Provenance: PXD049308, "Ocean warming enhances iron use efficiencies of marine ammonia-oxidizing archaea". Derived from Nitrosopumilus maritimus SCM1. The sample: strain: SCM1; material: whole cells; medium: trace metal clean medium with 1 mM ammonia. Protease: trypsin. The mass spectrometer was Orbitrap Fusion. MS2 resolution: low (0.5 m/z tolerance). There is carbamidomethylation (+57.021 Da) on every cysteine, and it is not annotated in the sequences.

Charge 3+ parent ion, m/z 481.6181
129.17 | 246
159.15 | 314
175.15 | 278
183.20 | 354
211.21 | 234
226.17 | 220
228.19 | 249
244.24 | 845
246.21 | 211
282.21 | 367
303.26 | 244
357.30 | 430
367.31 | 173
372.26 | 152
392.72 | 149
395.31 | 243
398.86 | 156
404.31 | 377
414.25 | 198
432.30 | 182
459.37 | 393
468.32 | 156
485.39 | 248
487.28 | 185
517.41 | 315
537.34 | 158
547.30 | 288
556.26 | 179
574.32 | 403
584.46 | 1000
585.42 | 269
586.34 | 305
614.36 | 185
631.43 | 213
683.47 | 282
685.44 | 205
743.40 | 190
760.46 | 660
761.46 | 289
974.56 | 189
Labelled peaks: 244.24 (y2); 357.30 (y3); 485.39 (y4); 584.46 (y5); 683.47 (y6); 556.26 (y10++); 404.31 (b4); 517.41 (b5); 631.43 (b6); 760.46 (b7); 129.17 (y1-H2O); 226.17 (y2-H2O); 468.32 (y4-NH3); 614.36 (b6-NH3); 743.40 (b7-NH3); 585.42 (y5 isotope); 761.46 (b7 isotope)
Matches: {"KGFALNEVVQLPK": "99%"}
PTMs: none; Precursor error: +2.2 ppm; Matched intensity: 52%; Cleavages seen: 9 of 12; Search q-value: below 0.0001; Protein match: Large ribosomal subunit protein uL1 (rpl1, A9A579); Protein positions: 40-52; Protein's organism: Nitrosopumilus maritimus; Measured neutral mass: 1441.832 Da; Stretches of unproven order: K1-F3, P12-K13